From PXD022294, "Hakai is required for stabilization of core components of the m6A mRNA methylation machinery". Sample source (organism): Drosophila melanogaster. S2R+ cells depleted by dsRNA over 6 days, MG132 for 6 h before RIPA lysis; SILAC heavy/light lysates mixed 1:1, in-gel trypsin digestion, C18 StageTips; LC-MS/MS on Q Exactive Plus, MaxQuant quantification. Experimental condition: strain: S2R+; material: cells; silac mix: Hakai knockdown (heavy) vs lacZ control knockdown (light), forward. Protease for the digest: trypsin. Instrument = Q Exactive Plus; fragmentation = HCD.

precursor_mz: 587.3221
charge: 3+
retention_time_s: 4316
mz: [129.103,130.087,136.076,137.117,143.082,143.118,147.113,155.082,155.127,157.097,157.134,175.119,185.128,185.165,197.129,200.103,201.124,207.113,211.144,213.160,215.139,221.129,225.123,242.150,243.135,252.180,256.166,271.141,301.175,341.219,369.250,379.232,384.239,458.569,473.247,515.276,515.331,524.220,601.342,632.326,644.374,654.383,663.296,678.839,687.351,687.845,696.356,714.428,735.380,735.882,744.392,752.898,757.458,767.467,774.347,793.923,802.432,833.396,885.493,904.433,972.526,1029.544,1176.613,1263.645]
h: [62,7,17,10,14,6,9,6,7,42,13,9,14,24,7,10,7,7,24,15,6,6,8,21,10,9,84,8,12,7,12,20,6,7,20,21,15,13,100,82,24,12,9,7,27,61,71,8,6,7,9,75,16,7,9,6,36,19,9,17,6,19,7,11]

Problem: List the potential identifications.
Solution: GVVLQSFGSGNIPSNRK (99%)

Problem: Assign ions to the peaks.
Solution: a2 (129.103) | y1-NH3 (130.087) | y1 (147.113) | b2 (157.097) | internal VL-CO (185.165) | internal IP (211.144) | internal VL (213.160) | internal LQ (242.150) | b3 (256.166) | y5(2+) (301.175) | internal VLQ (341.219) | b4 (369.250) | y10(2+) (515.276) | y5 (601.342) | y12(2+) (632.326) | y13-H2O(2+) (687.351) | y13-NH3(2+) (687.845) | y13(2+) (696.356) | y6 (714.428) | y14-NH3(2+) (744.392) | y14(2+) (752.898) | y15-NH3(2+) (793.923) | y15(2+) (802.432) | y8 (885.493) | y9 (972.526) | y10 (1029.544) | y11 (1176.613) | y12 (1263.645)